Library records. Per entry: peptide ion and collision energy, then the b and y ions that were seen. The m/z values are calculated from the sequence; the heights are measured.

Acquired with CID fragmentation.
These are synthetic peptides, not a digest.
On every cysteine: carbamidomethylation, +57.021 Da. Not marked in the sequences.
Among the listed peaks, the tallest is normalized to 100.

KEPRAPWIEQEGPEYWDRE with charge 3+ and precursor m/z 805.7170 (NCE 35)
256.153 2 b4 2+
258.145 2 b2
304.162 10 y2
340.198 2 b6 2+
355.198 1 b3
384.669 1 y5 2+
419.188 16 y3
433.238 4 b7 2+
489.780 17 b8 2+
497.717 19 y7 2+
511.299 4 b4
526.228 8 y8 2+
554.301 20 b9 2+
582.336 22 b5
590.749 4 y9 2+
605.268 35 y4
618.330 31 b10 2+
654.778 6 y10 2+
679.389 5 b6
682.852 56 b11 2+
711.362 53 b12 2+
719.299 12 y11 2+
759.889 8 b13 2+
768.331 36 y5
775.842 9 y12 2+
824.410 23 b14 2+
865.468 12 b7
868.881 5 y13 2+
897.374 13 y6
905.942 42 b15 2+
917.408 22 y14 2+
952.926 6 y15 2+
978.552 22 b8
994.427 55 y7
998.981 15 b16 2+
1030.977 4 y16 2+
1051.448 100 y8
1056.495 22 b17 2+
1079.503 49 y17 2+
1107.595 20 b9
1144.024 12 y18 2+
1180.491 25 y9
1235.653 6 b10
1308.549 10 y10
1364.696 7 b11
1421.717 8 b12
1437.592 11 y11
1550.676 2 y12

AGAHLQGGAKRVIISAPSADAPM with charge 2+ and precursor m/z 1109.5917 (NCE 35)
450.246 4 b5
578.305 5 b6
635.326 1 b7
686.912 4 b14 2+
688.297 13 y7
692.347 2 b8
759.334 3 y8
763.385 3 b9
765.947 7 b16 2+
814.473 2 b17 2+
846.366 3 y9
857.989 3 b18 2+
884.972 3 y18 2+
891.480 2 b10
893.508 8 b19 2+
951.021 100 b20 2+
959.450 3 y10
986.540 71 b21 2+
1010.044 5 y20 2+
1035.066 4 b22 2+
1045.562 5 y21 2+
1047.581 3 b11
1074.073 1 y22 2+
1146.649 3 b12
1259.733 12 b13
1327.704 4 y13
1372.817 21 b14
1455.799 2 y14
1459.849 3 b15
1530.886 23 b16
1640.879 4 y17
1768.937 2 y18
1901.035 1 b20

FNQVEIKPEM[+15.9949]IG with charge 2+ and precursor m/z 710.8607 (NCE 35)
262.119 8 b2
336.159 4 y3
345.678 2 y6 2+
390.177 23 b3
465.201 2 y4
466.742 2 y8 2+
489.246 36 b4
516.276 1 y9 2+
543.285 2 b9 2+
562.254 43 y5
580.305 14 y10 2+
616.803 27 b10 2+
618.288 29 b5
637.326 5 y11 2+
673.345 43 b11 2+
690.349 100 y6
731.372 56 b6
803.433 39 y7
859.467 17 b7
932.476 81 y8
956.520 3 b8
1031.544 35 y9
1085.563 6 b9
1159.603 7 y10
1232.598 10 b10

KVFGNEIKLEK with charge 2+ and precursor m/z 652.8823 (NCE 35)
228.171 3 b2
276.155 4 y2
375.239 2 b3
389.239 8 y3
432.261 1 b4
437.256 1 y7 2+
465.766 2 y8 2+
515.308 5 b9 2+
517.334 7 y4
539.301 25 y9 2+
546.303 1 b5
579.830 11 b10 2+
588.835 100 y10 2+
630.419 12 y5
675.346 4 b6
759.461 3 y6
788.430 9 b7
873.504 4 y7
916.525 10 b8
930.525 14 y8
1029.609 8 b9
1077.594 36 y9
1158.652 13 b10
1176.662 17 y10

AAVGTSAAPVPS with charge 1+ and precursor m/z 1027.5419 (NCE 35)
399.224 4 y4
470.261 8 y5
487.251 1 b6
541.298 3 y6
558.288 9 b7
628.330 3 y7
629.325 51 b8
726.378 5 b9
786.399 4 y9
825.446 100 b10
885.468 5 y10
922.499 4 b11

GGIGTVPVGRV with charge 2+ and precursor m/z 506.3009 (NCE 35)
228.134 2 b3
285.156 2 b4
331.209 4 y3
386.203 5 b5
392.737 2 y8 2+
430.277 3 y4
447.761 15 b10 2+
449.279 5 y9 2+
477.790 12 y10 2+
485.272 42 b6
527.330 100 y5
582.325 1 b7
626.398 14 y6
681.393 4 b8
727.446 6 y7
784.468 10 y8

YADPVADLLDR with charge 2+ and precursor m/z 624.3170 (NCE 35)
235.108 17 b2
290.146 6 y2
350.135 42 b3
351.693 6 y6 2+
403.230 8 y3
447.187 2 b4
449.753 37 y8 2+
507.267 51 y9 2+
516.314 12 y4
546.256 11 b5
617.293 8 b6
631.341 18 y5
702.378 32 y6
732.320 6 b7
801.446 8 y7
845.404 4 b8
898.499 100 y8
958.488 5 b9
1013.526 46 y9
1073.515 2 b10
1084.563 4 y10

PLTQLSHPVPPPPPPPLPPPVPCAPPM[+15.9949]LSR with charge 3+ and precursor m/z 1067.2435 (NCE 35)
522.270 1 y4
522.752 5 y9 2+
584.330 2 b11 2+
619.323 2 y5
620.812 2 y11 2+
632.856 3 b12 2+
640.366 1 b6
669.339 4 y12 2+
681.382 4 b13 2+
716.376 5 y6
717.865 68 y13 2+
729.909 6 b14 2+
774.407 2 y14 2+
777.425 3 b7
778.435 3 b15 2+
787.413 3 y7
871.460 7 y16 2+
874.478 1 b8
883.504 17 b17 2+
919.986 21 y17 2+
932.030 10 b18 2+
947.444 4 y8
968.513 20 y18 2+
973.547 85 b9
980.556 6 b19 2+
1017.039 67 y19 2+
1029.083 2 b20 2+
1044.496 12 y9
1114.092 100 y21 2+
1167.652 4 b11
1212.153 2 y23 2+
1240.618 3 y11
1242.677 7 b24 2+
1264.705 7 b12
1280.682 2 y24 2+
1291.204 1 b25 2+
1337.670 7 y12
1339.730 2 b26 2+
1361.758 4 b13
1380.740 2 y26 2+
1434.723 16 y13
1444.769 1 y27 2+
1458.810 2 b14
1547.807 1 y14
1644.860 2 y15
1741.913 3 y16
1766.000 20 b17

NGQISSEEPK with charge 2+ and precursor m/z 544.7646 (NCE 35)
172.072 5 b2
244.166 25 y2
300.130 43 b3
373.208 11 y3
395.203 5 y7 2+
413.214 40 b4
459.232 12 y8 2+
487.743 15 y9 2+
500.246 14 b5
502.251 10 y4
587.278 3 b6
589.283 24 y5
676.315 100 y6
716.321 7 b7
789.399 87 y7
845.364 27 b8
917.457 5 y8
942.416 5 b9
974.479 1 y9

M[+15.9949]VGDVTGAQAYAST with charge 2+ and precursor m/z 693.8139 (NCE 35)
278.135 4 y3
419.159 3 b4
512.235 11 y5
518.228 14 b5
619.276 8 b6
640.294 100 y6
676.297 88 b7
711.331 1 y7
747.334 11 b8
768.352 5 y8
869.400 16 y9
875.393 17 b9
968.468 1 y10
1109.493 22 b11

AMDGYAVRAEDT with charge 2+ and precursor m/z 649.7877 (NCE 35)
203.085 4 b2
235.092 12 y2
318.112 9 b3
345.674 2 y6 2+
364.135 5 y3
375.133 4 b4
432.705 1 b8 2+
435.172 10 y4
462.725 4 y8 2+
468.224 2 b9 2+
491.235 1 y9 2+
532.745 17 b10 2+
538.197 21 b5
548.749 11 y10 2+
590.259 100 b11 2+
591.273 88 y5
609.234 22 b6
614.269 8 y11 2+
690.342 51 y6
708.302 36 b7
761.379 74 y7
864.403 35 b8
924.442 14 y8
935.440 18 b9
981.464 18 y9
1064.483 53 b10
1096.491 35 y10
1179.510 5 b11

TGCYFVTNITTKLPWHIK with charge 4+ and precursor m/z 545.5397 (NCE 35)
199.132 6 y3 2+
227.467 6 y5 3+
319.107 6 b3
340.698 8 y5 2+
341.543 6 y8 3+
375.226 6 y9 3+
397.256 8 y3
412.920 11 y10 3+
450.935 11 y11 3+
461.287 8 y7 2+
482.170 14 b4
484.617 44 y12 3+
511.811 14 y8 2+
517.640 25 y13 3+
562.335 58 y9 2+
566.663 6 y14 3+
583.335 3 y4
618.877 44 y10 2+
621.017 14 y15 3+
629.239 33 b5
640.654 8 b16 3+
674.361 25 y16 3+
675.898 36 y11 2+
678.349 3 b17 3+
680.388 31 y5
693.840 17 b12 2+
726.422 100 y12 2+
728.307 31 b6
750.382 3 b13 2+
775.956 22 y13 2+
793.472 6 y6
829.355 3 b7
849.490 6 y14 2+
943.398 11 b8

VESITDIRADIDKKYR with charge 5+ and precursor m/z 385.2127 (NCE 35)
175.119 1 y1
198.796 3 y4 3+
229.118 3 b2
274.833 2 y6 3+
297.690 9 y4 2+
316.150 1 b3
411.745 8 y6 2+
426.582 19 y10 3+
429.234 7 b4
464.925 100 y11 3+
493.269 3 b9 2+
498.607 28 y12 3+
550.783 1 b10 2+
645.309 1 b6